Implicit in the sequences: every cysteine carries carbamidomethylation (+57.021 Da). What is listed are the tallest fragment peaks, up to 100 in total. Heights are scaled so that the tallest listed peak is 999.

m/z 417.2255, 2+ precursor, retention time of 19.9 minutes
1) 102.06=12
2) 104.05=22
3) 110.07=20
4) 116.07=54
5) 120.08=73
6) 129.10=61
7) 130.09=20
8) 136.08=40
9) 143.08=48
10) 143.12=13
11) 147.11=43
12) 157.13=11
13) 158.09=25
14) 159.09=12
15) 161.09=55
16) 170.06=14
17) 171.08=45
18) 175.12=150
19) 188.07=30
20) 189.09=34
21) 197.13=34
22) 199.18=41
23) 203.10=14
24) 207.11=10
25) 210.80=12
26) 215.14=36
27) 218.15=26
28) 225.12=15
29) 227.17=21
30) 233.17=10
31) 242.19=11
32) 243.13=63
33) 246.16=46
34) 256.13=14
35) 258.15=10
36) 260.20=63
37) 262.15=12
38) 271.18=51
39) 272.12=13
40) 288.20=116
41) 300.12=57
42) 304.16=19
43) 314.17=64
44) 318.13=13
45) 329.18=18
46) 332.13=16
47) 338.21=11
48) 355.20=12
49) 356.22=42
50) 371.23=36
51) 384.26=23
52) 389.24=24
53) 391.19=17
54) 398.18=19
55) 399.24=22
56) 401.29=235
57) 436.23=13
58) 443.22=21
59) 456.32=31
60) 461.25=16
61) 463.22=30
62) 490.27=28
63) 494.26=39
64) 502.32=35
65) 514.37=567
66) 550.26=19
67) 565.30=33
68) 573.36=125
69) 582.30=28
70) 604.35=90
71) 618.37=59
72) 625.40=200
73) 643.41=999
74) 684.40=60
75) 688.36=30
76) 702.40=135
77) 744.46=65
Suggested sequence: MEALELK (prob. 90%)
Calculated monoisotopic mass: 832.4364 Da
Intensity explained: 14%
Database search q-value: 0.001
Protein: leucine--tRNA ligase (PPAR00522_LOCUS6220, A0A7S0UUZ6)
Residues: 277-283
Precursor neutral mass: 832.436 Da
Order not fixed by the main ion series: none
Interpreted peaks:
E immonium: 102.06
M immonium: 104.05
y1-H2O: 129.10
y1-NH3: 130.09
y1: 147.11
y2-H2O: 242.19
y2: 260.20
b3: 332.13
y3-H2O: 371.23
y3: 389.24
y4: 502.32
y5: 573.36
y6-H2O: 684.40
y6: 702.40

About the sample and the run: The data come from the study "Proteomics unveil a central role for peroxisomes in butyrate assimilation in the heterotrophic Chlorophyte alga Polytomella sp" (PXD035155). Species: Polytomella sp. SAG 198.80. Sample details: strain: SAG 198.80; material: cells; medium: HBP medium with butyrate (1 gC/L); time: exponential growth phase. Cleaved with trypsin. The measurements were made on Q Exactive HF.